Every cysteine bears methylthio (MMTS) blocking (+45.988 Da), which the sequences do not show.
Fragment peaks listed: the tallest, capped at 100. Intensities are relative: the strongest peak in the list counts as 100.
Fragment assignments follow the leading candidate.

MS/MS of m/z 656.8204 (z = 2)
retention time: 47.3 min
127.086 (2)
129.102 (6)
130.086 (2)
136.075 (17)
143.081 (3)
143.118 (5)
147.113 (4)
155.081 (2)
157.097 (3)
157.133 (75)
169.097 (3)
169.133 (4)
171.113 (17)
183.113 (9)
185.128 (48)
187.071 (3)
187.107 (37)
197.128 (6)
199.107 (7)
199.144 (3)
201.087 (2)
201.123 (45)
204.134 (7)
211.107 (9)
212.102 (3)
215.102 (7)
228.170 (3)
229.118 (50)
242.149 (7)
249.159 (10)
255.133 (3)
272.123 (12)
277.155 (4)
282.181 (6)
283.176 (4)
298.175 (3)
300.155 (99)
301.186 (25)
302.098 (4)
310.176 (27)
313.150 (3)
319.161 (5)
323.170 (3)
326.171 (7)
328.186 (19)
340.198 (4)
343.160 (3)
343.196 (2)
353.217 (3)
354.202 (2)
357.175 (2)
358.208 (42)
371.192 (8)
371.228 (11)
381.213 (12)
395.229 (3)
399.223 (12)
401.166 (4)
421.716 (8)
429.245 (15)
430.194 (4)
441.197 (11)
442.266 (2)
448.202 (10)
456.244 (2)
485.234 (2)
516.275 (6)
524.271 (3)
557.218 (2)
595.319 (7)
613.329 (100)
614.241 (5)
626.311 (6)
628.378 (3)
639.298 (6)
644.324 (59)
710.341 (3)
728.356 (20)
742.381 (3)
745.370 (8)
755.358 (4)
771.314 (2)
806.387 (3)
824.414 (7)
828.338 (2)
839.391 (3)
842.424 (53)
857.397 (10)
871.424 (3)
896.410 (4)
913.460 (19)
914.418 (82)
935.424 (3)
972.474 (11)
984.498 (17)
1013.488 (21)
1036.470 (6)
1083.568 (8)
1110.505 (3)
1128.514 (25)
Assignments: 147.113 (y1), 204.134 (y2), 301.186 (y3), 358.208 (y4), 429.245 (y5), 516.275 (y6), 613.329 (y7), 728.356 (y8), 857.397 (y9), 914.418 (y10), 1013.488 (y11), 1128.514 (y12), 185.128 (b2), 300.155 (b3), 399.223 (b4), 456.244 (b5), 129.102 (y1-H2O), 130.086 (y1-NH3), 187.107 (y2-NH3), 283.176 (y3-H2O), 340.198 (y4-H2O), 595.319 (y7-H2O), 710.341 (y8-H2O), 839.391 (y9-H2O), 896.410 (y10-H2O), 1110.505 (y12-H2O), 381.213 (b4-H2O), 157.133 (a2), 371.228 (a4), 127.086 (int. GP-CO), 155.081 (int. GP), 157.097 (int. VG), 187.071 (int. GE), 201.123 (int. LD-CO), 212.102 (int. GPG), 215.102 (int. DV), 229.118 (int. LD), 272.123 (int. DVG), 302.098 (int. GED), 313.150 (int. PSAG), 328.186 (int. LDV), 401.166 (int. DVGE)
Putative peptide: ALDVGEDPSAGPGK
Est. probability: 0.99
Modifications: none
Formula: C55H89N15O22
Precursor error: -3.4 ppm
Backbone bonds with an ion: 12 of 13
Source protein: Uncharacterized protein (AXG93_3084s1050, A0A176VMB7)
Precursor neutral mass: 1311.626 Da
Residues whose order the peaks leave open: A1-L2

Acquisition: This one is from Marchantia polymorpha. The protein sample was treated with trypsin for digestion. Mass spectrometer: Orbitrap Exploris 480. Fragmentation method: HCD.